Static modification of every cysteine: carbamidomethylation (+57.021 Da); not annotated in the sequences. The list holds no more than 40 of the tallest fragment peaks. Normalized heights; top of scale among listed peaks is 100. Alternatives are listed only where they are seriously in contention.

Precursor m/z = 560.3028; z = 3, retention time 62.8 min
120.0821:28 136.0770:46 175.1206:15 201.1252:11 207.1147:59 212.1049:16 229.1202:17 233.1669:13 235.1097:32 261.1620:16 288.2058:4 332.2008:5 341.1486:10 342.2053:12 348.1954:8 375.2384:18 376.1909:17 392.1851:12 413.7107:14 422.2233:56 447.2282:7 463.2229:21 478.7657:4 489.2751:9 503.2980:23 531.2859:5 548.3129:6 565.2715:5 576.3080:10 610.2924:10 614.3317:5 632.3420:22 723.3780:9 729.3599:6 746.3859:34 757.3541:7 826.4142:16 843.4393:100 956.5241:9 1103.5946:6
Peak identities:
175.1206: y1
288.2058: y2
375.2384: y3
503.2980: y4
632.3420: y5
746.3859: y6
843.4393: y7
422.2233: y7^2
956.5241: y8
478.7657: y8^2
1103.5946: y9
235.1097: b2
348.1954: b3
463.2229: b4
576.3080: b5
723.3780: b6
614.3317: y5-H2O
729.3599: y6-NH3
826.4142: y7-NH3
413.7107: y7-NH3^2
207.1147: a2
548.3129: a5
201.1252: SI internal
212.1049: PN internal
229.1202: LD internal
233.1669: IF-CO internal
261.1620: IF internal
341.1486: PNE internal
342.2053: LDI internal
376.1909: DIF internal
392.1851: YLD internal
489.2751: LDIF internal
120.0821: Imm-F
136.0770: Imm-Y
Suggested sequence: AYLDIFLPNEQSIR
Estimated confidence: confident, 99%
PTMs: none
Elemental formula: C77H119N19O23
Theoretical neutral mass: 1677.8726 Da
Matched intensity: 95%
Protein match: Sorting nexin-31 (SNX31, Q8N9S9)
Organism: Homo sapiens
Residues whose order the peaks leave open: A1-Y2

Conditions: The biological material was derived from Homo sapiens. Proteins were proteolysed with trypsin. Ions fragmented via HCD.